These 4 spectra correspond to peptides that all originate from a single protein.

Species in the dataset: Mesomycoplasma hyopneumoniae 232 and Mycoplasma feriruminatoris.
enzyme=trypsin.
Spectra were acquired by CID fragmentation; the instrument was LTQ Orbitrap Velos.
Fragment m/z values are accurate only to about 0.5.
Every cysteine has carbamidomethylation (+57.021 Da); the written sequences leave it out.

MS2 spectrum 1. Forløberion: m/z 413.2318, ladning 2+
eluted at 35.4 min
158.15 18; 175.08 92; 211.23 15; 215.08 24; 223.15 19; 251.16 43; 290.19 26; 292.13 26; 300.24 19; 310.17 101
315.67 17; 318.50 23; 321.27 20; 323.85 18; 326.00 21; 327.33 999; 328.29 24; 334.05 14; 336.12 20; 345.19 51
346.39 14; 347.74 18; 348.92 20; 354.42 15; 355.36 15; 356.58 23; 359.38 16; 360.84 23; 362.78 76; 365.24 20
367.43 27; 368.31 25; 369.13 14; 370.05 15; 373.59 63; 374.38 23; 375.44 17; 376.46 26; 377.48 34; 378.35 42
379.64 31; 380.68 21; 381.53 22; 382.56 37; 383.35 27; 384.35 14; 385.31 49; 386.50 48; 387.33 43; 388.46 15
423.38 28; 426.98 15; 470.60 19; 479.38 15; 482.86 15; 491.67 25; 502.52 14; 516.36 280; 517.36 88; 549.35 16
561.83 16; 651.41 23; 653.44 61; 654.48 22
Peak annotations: 175.08 = y1; 290.19 = y2; 516.36 = y4; 653.44 = y5; 327.33 = y5^2; 310.17 = b3; 423.38 = b4; 651.41 = b6; 385.31 = y3-H2O; 292.13 = b3-H2O; 517.36 = y4 isotope; 654.48 = y5 isotope
Best match: TAHLIDR
Confidence in the match: 99%

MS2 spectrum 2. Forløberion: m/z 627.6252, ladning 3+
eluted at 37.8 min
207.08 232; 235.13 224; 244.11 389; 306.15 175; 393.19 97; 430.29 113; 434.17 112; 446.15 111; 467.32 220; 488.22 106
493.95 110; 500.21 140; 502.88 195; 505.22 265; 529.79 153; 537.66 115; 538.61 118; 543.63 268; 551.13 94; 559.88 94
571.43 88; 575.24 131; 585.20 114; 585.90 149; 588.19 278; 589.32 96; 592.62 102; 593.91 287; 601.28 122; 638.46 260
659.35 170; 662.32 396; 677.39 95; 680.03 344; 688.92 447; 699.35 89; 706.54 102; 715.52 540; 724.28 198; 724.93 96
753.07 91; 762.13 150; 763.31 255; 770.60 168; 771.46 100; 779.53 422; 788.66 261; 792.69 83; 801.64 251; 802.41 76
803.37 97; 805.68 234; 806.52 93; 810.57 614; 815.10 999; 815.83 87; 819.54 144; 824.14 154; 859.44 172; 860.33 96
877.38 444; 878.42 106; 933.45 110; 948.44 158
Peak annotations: 244.11 = y2; 446.15 = y4; 575.24 = y5; 662.32 = y6; 763.31 = y7; 877.38 = y8; 948.44 = y9; 638.46 = y12^2; 688.92 = y13^2; 724.28 = y14^2; 788.66 = y15^2; 824.14 = y16^2; 235.13 = b2; 306.15 = b3; 434.17 = b4; 505.22 = b5; 677.39 = b7; 933.45 = b9; 467.32 = b9^2; 502.88 = b10^2; 559.88 = b11^2; 762.13 = b15^2; 819.54 = b16^2; 715.52 = y14-H2O^2; 779.53 = y15-H2O^2; 488.22 = b5-NH3; 659.35 = b7-H2O; 810.57 = b16-H2O^2; 207.08 = a2; 878.42 = y8 isotope
Best match: SFAQATAQQANTSESDPK
Confidence in the match: 99%

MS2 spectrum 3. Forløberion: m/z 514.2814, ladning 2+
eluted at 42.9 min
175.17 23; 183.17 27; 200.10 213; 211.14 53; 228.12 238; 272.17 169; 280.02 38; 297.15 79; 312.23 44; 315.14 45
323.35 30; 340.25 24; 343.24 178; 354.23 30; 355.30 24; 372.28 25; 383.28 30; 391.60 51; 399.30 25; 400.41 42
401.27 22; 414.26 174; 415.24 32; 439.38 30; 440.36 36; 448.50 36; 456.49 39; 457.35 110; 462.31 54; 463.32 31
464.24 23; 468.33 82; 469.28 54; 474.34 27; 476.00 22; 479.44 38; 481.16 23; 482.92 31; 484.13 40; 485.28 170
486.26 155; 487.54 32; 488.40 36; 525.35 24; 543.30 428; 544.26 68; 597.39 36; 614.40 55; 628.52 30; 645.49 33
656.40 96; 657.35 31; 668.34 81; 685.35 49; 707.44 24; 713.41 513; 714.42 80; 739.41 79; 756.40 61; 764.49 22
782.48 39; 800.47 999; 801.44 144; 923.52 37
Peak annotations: 175.17 = y1; 272.17 = y2; 343.24 = y3; 414.26 = y4; 543.30 = y5; 656.40 = y6; 713.41 = y7; 800.47 = y8; 228.12 = b2; 315.14 = b3; 372.28 = b4; 485.28 = b5; 614.40 = b6; 685.35 = b7; 756.40 = b8; 525.35 = y5-H2O; 782.48 = y8-H2O; 211.14 = b2-NH3; 297.15 = b3-H2O; 354.23 = b4-H2O; 468.33 = b5-NH3; 597.39 = b6-NH3; 668.34 = b7-NH3; 739.41 = b8-NH3; 200.10 = a2; 457.35 = y9^2 or a5; 415.24 = y4 isotope; 544.26 = y5 isotope; 714.42 = y7 isotope; 801.44 = y8 isotope
Best match: NLSGIEAAPR
Confidence in the match: 99%

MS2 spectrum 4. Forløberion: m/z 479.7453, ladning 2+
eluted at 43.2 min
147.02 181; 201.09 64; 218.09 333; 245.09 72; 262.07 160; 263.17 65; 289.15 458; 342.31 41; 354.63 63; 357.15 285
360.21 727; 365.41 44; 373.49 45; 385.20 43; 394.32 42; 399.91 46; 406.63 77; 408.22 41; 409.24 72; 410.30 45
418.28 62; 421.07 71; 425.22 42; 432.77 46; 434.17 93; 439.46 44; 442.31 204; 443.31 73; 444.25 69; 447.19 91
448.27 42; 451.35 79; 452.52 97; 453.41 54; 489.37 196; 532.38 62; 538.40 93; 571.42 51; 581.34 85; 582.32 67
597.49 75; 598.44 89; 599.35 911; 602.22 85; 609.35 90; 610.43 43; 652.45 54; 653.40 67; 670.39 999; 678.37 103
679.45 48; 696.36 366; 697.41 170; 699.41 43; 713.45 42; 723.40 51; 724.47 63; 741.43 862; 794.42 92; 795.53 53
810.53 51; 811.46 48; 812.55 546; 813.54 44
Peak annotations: 147.02 = y1; 218.09 = y2; 289.15 = y3; 360.21 = y4; 489.37 = y5; 602.22 = y6; 357.15 = b3; 599.35 = b5; 670.39 = b6; 741.43 = b7; 812.55 = b8; 581.34 = b5-H2O; 653.40 = b6-NH3; 723.40 = b7-H2O; 794.42 = b8-H2O; 442.31 = a4; 813.54 = b8 isotope
Best match: LDQIEAAAQ
Confidence in the match: 99%

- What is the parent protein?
  Chaperone protein DnaK (dnaK, Q49539, Mesomycoplasma hyopneumoniae).

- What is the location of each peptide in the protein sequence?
  TAHLIDR (281-287), NLSGIEAAPR (430-439), LDQIEAAAQ (560-568), SFAQATAQQANTSESDPK (569-586).

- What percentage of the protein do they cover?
  44 of 600 residues, which is 7%.